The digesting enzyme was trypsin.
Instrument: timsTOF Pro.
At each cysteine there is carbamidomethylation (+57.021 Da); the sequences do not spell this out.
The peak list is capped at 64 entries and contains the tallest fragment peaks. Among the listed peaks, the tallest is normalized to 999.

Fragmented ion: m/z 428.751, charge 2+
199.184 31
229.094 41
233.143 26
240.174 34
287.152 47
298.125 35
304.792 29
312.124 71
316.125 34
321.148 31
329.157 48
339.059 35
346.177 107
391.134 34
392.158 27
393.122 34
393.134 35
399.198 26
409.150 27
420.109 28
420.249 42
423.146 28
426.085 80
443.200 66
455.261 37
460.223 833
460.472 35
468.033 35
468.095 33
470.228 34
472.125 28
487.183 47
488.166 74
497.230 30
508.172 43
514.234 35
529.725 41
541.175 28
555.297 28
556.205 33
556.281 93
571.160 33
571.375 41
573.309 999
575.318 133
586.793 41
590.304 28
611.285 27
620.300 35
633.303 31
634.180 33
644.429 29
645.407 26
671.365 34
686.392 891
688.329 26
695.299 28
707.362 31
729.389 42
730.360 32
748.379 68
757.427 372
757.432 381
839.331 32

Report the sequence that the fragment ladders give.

The 2+ precursor ion, m/z 428.751, has neutral mass 855.487 Da.

y ladder as read from the C-terminus, with water plus a proton (19.018) as the base:
y(n) 346.177: +327.159 = a gap (residues unknown)
y(n) 460.223: +114.046 = N
y(n) 573.309: +113.086 = L/I
y(n) 686.392: +113.083 = L/I
y(n) 757.432: +71.040 = A
Between the last y ion and the whole peptide (MH+): 99.06 = V

These steps get as far as VALLN{327.159}, leaving the gaps open. L is written for L/I.

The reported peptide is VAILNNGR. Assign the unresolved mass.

327.159: NGR, 327.166 by calculation
The whole peptide comes to 855.493 Da, against 855.487 measured.

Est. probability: 0.99
Fragment assignments:
- 229.09: int. NN
- 329.16: y3-NH3
- 346.18: y3
- 399.20: int. LNNG
- 420.25: precursor-NH3^2
- 443.20: y4-NH3
- 455.26: int. ILNN
- 460.22: y4
- 556.28: y5-NH3
- 573.31: y5
- 686.39: y6
- 757.43: y7